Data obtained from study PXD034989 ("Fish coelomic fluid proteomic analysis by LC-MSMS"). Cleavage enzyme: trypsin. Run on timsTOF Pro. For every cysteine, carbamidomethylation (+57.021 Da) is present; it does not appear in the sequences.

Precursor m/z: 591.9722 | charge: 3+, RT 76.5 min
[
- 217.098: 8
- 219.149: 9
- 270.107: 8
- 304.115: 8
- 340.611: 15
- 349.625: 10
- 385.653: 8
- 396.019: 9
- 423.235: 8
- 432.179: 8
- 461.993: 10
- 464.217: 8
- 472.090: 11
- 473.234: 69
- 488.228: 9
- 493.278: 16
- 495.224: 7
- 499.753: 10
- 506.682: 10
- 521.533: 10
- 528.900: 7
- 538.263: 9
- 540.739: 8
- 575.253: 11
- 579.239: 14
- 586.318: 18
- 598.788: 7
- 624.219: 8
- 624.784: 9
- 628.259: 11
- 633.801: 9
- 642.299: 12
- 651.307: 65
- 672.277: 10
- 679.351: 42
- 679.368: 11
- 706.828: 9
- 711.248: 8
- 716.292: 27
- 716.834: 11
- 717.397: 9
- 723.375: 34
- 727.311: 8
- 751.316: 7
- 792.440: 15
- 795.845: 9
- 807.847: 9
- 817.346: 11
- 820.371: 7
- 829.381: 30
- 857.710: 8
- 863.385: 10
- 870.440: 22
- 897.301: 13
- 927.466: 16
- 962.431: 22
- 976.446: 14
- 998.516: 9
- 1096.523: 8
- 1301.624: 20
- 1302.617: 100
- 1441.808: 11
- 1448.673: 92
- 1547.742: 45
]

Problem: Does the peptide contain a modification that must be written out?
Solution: Nope.

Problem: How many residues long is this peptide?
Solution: It contains 17 residues.

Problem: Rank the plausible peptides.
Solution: LLVFSTDAGFHLPGDGK [0.99]

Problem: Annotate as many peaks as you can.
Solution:
- 1448.673: y14
- 473.234: y5
- 651.307: y13^2+
- 1547.742: y15
- 723.375: y7
- 870.440: y8
- 586.318: y6
- 927.466: y9
- 642.299: y13-H2O^2+
- 499.753: y10^2+
- 270.107: internal PGD
- 304.115: internal STD
- 598.788: y12-H2O^2+

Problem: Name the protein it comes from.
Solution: Integrin beta-1-like isoform X2 (LOC109075518, A0A9Q9W0U8, Cyprinus carpio), residues 259 to 275 (other genes whose proteins hold it: 1).

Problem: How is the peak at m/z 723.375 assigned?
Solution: You are looking at y7 at m/z 723.375, which corresponds to the last 7 residues (HLPGDGK), charge 1+.

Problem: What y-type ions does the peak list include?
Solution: y5, y6, y7, y8, y9, y10, y13, y14 and y15.

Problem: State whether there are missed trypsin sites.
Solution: None.